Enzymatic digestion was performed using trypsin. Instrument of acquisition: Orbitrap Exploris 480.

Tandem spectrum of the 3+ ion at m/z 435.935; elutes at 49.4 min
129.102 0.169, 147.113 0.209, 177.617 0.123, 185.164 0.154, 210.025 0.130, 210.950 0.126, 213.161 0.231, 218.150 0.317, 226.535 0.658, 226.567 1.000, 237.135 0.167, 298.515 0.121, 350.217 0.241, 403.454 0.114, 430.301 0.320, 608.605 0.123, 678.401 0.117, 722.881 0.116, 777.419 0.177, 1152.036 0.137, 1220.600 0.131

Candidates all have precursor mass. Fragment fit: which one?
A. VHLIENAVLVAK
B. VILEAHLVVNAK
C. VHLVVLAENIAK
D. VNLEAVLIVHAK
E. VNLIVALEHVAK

VHLIENAVLVAK, option A.

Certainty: 0.99
Matched peaks: y1-H2O+ (129.102); y1+ (147.113); y2+ (218.150); b2+ (237.135); b3+ (350.217); y4+ (430.301); b7+ (777.419)